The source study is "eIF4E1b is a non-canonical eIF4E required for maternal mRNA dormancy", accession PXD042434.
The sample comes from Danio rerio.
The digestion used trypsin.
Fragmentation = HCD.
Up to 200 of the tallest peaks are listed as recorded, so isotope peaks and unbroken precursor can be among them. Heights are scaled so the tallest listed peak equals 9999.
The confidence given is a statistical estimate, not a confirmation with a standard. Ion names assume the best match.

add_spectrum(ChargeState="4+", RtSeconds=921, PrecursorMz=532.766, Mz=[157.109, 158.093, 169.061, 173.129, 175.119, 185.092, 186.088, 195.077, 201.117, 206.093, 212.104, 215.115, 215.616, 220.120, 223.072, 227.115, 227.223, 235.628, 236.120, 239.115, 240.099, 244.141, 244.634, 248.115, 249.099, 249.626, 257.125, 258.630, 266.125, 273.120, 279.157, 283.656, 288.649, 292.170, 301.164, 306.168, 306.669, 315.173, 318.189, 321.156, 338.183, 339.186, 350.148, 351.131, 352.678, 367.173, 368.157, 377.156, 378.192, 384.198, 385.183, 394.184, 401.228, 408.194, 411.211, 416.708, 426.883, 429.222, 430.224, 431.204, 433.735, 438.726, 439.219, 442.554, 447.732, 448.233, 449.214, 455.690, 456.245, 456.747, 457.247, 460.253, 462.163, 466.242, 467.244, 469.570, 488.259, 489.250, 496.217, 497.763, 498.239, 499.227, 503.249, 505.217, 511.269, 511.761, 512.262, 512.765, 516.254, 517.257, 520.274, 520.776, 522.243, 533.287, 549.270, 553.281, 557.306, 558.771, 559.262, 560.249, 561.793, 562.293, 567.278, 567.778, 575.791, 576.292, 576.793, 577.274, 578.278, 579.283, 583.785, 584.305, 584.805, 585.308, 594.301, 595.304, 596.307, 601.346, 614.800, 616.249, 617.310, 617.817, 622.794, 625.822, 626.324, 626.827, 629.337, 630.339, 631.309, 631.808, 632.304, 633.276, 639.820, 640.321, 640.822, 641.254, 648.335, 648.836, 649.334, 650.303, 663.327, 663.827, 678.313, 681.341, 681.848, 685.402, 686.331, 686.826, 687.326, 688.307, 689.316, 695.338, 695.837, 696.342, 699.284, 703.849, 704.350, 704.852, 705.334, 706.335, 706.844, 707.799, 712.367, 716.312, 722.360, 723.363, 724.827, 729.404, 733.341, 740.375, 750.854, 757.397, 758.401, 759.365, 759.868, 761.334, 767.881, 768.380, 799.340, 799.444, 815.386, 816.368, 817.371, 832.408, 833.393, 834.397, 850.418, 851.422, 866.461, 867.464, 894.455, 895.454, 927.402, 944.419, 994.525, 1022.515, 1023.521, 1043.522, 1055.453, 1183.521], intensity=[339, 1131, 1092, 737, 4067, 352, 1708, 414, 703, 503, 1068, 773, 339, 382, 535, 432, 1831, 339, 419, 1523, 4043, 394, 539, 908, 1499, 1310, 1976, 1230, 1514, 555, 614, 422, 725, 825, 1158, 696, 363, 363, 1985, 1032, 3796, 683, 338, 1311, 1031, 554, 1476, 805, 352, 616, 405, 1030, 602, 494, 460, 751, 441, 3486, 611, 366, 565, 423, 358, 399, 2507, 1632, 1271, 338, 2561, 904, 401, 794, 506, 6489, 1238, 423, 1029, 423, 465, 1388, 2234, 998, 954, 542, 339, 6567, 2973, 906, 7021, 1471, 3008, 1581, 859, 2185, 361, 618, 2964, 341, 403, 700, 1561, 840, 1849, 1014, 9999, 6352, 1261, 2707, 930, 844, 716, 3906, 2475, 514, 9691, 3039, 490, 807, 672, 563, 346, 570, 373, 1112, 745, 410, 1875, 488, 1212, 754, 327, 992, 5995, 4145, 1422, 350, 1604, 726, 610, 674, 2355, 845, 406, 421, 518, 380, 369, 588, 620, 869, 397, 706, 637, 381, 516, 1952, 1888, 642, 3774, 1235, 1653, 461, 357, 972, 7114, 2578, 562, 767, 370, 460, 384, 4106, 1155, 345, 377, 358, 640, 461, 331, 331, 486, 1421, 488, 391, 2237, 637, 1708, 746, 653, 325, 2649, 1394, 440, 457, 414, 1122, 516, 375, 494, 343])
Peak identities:
175.119  y1
338.183  y2
466.242  y3
594.301  y4
722.360  y5
850.418  y6
686.331  y10^2
567.278  y13^3
244.141  b2
301.164  b3
429.222  b4
215.115  b4^2
516.254  b5
258.630  b5^2
629.337  b6
315.173  b6^2
757.397  b7
894.455  b8
447.732  b8^2
1022.515  b9
511.761  b9^2
575.791  b10^2
384.198  b10^3
639.820  b11^2
426.883  b11^3
703.849  b12^2
469.570  b12^3
767.881  b13^2
157.109  y1-H2O
158.093  y1-NH3
321.156  y2-NH3
448.233  y3-H2O
449.214  y3-NH3
576.292  y4-H2O
577.274  y4-NH3
705.334  y5-NH3
833.393  y6-NH3
227.115  b2-NH3
411.211  b4-H2O
498.239  b5-H2O
499.227  b5-NH3
249.626  b5-H2O^2
306.168  b6-H2O^2
740.375  b7-NH3
438.726  b8-H2O^2
439.219  b8-NH3^2
503.249  b9-NH3^2
631.309  b11-NH3^2
695.338  b12-NH3^2
759.365  b13-NH3^2
401.228  a4
488.259  a5
601.346  a6
729.404  a7
866.461  a8
994.525  a9
186.088  internal-GQ
257.125  internal-QQ
266.125  internal-QH
273.120  internal-SGQ
385.183  internal-QQQ
394.184  internal-QHQ
522.243  internal-QHQQ
215.616  b4^2 M+1
306.669  b6-H2O^2 M+1
339.186  y2 M+1
430.224  b4 M+1
467.244  y3 M+1
512.262  b9^2 M+1
512.765  b9^2 M+2
517.257  b5 M+1
578.278  y4-NH3 M+1
595.304  y4 M+1
596.307  y4 M+2
630.339  b6 M+1
631.808  b11-NH3^2 M+1
632.304  b11-NH3^2 M+2
640.321  b11^2 M+1
640.822  b11^2 M+2
686.826  y10^2 M+1
687.326  y10^2 M+2
695.837  b12-NH3^2 M+1
696.342  b12-NH3^2 M+2
704.350  b12^2 M+1
704.852  b12^2 M+2
706.335  y5-NH3 M+1
723.363  y5 M+1
758.401  b7 M+1
759.868  b13-NH3^2 M+1
768.380  b13^2 M+1
834.397  y6-NH3 M+1
851.422  y6 M+1
867.464  a8 M+1
895.454  b8 M+1
1023.521  b9 M+1
Proposed peptide: RSGQSLQHQQQQQQQYR
Probability correct: 0.99
Other candidates: none
Mods: none; Molecular formula: C86H138N34O30; Theoretical neutral mass: 2127.0318 Da; Bonds covered: 15 of 16; Protein: Eukaryotic translation initiation factor 4 gamma 1-like isoform X1 (eif4g1b, A0AC58HE06); Position in protein: 759-775; Precursor neutral mass: 2127.035 Da